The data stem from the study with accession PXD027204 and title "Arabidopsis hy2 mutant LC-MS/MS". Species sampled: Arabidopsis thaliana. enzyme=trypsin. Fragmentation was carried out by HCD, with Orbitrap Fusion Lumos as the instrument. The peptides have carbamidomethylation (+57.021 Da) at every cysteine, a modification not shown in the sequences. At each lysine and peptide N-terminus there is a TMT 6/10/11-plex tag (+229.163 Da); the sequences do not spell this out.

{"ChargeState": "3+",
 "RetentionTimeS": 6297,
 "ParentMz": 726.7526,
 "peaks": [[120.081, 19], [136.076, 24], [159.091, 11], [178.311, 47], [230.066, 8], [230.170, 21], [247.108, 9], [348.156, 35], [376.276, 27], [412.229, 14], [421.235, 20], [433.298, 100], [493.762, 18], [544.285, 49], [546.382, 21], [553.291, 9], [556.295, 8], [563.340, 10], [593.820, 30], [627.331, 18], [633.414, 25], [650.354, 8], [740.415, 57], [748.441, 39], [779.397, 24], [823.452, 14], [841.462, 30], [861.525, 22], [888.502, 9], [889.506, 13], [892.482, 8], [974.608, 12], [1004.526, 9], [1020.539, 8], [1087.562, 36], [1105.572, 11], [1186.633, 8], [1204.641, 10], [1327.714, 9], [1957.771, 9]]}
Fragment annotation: {"376.276": "y1 +K", "433.298": "y2 +G", "546.382": "y3 +L", "633.414": "y4 +S", "748.441": "y5 +D", "861.525": "y6 +I", "974.608": "y7 +L", "556.295": "b3 +NPD", "627.331": "b4 +A", "740.415": "b5 +I", "841.462": "b6 +T", "1004.526": "b7 +Y", "1105.572": "b8 +T", "1204.641": "b9 +V", "823.452": "b6-H2O", "1087.562": "b8-H2O", "1186.633": "b9-H2O", "136.076": "immonium Y", "230.170": "whole tag"}
Match: NPDAITYTVLIDSLGK [almost certain]
Precursor mass error: +0.5 ppm | Explained intensity: 57% | Cleavages seen: 13 of 15 | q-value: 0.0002 | Residues whose order the peaks leave open: N1-D3